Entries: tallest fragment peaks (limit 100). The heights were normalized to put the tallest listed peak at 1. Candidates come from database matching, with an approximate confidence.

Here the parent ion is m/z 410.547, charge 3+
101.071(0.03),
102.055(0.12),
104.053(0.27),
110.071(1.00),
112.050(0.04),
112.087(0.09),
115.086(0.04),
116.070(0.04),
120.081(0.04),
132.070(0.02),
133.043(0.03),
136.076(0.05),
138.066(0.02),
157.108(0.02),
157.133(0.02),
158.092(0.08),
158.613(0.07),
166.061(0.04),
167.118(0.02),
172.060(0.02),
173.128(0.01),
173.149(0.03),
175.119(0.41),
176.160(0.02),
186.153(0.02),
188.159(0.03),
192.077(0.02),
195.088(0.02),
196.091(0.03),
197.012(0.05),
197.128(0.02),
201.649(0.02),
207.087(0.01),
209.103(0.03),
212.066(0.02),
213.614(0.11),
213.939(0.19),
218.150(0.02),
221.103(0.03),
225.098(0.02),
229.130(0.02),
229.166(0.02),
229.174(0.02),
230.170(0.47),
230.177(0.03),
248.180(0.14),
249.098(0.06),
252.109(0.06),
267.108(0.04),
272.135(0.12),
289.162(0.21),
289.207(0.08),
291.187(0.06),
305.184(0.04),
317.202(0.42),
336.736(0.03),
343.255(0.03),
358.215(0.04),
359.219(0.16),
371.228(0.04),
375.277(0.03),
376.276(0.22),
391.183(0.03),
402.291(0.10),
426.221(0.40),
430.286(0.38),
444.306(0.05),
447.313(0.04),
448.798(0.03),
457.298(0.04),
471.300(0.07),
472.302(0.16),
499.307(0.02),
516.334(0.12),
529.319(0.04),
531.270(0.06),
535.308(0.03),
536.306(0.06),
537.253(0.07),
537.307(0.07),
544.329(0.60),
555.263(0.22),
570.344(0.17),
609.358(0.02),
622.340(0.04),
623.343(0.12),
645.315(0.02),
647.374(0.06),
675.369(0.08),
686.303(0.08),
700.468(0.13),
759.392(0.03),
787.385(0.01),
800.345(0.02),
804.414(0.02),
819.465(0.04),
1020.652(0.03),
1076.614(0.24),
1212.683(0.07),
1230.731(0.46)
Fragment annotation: y1 +R (175.12); y2 +N (289.16); y3 +H (426.22); y3^2 (213.61); y4 +E (555.26); y5 +M (686.30); y6 +N (800.35); b1 +[TMT6plex]-S (317.20); b2 +L (430.29); b3 +N (544.33); b4 +M (675.37); b5 +E (804.41); y1-H2O (157.11); y1-NH3 (158.09); y2-NH3 (272.14); y4-H2O (537.25); b5-NH3 (787.39); a1 (289.21); a2 (402.29); a3 (516.33); a4 (647.37); internal-EH-H2O (249.10); internal-HN (252.11); internal-EH (267.11); Imm-E (102.06); Imm-M (104.05); Imm-H (110.07); Imm-R-NH3 (112.09); whole tag (230.17)
Interpretation: [TMT6plex]-SLNMEHNR (prob. 99%)
Mods: a TMT 6/10/11-plex tag on the N-terminus
Share of listed intensity explained: 59%
Bond coverage: 7 of 7
Protein match: Leucine-rich repeat protein SHOC-2 (SHOC2, Q9UQ13)
Position in protein: 359-366
Species: Homo sapiens
Cleavage: one end was not made by the enzyme

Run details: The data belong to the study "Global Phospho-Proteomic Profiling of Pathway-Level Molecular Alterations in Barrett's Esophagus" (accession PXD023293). Organism of origin: Homo sapiens. Conditions of this sample: material: esophageal biopsy; multiplexed: Barrett's esophagus, paired adjacent normal and non-Barrett's control biopsies. The sample was digested using trypsin. Spectra were acquired on Q Exactive HF-X. Note that fragments of known charge are reported as if singly charged.